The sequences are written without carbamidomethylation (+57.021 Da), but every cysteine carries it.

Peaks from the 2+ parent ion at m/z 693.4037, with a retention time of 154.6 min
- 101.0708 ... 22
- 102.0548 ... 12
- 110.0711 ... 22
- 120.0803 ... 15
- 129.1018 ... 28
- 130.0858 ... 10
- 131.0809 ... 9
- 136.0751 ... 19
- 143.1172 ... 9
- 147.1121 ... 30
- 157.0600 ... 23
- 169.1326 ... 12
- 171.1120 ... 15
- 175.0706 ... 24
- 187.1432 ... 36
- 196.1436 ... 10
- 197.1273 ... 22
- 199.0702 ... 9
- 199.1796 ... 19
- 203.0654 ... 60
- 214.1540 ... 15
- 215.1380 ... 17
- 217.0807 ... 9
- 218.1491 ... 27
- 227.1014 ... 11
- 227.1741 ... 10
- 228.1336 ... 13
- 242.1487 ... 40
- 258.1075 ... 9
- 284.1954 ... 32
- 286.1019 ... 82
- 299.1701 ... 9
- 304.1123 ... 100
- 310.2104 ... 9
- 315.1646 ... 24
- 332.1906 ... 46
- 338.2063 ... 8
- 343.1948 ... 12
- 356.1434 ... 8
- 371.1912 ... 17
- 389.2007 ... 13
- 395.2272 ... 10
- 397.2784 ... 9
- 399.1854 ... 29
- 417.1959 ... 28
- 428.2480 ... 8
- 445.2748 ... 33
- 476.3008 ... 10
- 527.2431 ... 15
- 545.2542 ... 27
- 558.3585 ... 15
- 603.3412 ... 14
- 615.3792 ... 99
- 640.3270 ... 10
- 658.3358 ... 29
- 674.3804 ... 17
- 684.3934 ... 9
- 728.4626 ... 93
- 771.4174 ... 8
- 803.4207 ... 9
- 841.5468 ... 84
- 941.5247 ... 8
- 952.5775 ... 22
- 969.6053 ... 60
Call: SDTLQIIGLLNAK
Posterior probability: 99%
Modified residues: none
Chemical formula: C61H108N16O20
Explained intensity: 84%
Bond coverage: 11 of 12
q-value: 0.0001
Protein's organism: Brugia malayi
Order taken from the database: S1-D2
Identified fragments:
101.0708: Q immonium
129.1018: y1-H2O
130.0858: y1-NH3
143.1172: internal-IG-CO
147.1121: y1
171.1120: internal-IG
175.0706: a2
187.1432: internal-TL-CO
197.1273: internal-TL-H2O
199.0702: internal-DT-H2O
199.1796: internal-II-CO
203.0654: b2
214.1540: internal-LQ-CO
215.1380: internal-TL
217.0807: internal-DT
218.1491: y2
227.1741: internal-II
228.1336: internal-LN
242.1487: internal-LQ
284.1954: internal-IIG
286.1019: b3-H2O
299.1701: internal-LNA
304.1123: b3
315.1646: y3-NH3
332.1906: y3
343.1948: internal-TLQ
389.2007: a4
397.2784: internal-IIGL
399.1854: b4-H2O
417.1959: b4
428.2480: y4-NH3
445.2748: y4
527.2431: b5-H2O
545.2542: b5
558.3585: y5
615.3792: y6
640.3270: b6-H2O
658.3358: b6
684.3934: precursor-H2O++
728.4626: y7
771.4174: b7
841.5468: y8
941.5247: b9
952.5775: y9-NH3
969.6053: y9

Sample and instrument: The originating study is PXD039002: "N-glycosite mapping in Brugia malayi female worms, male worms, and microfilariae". Material from Brugia malayi was analysed. Enzymatic digestion was performed using trypsin. Acquired on Q Exactive.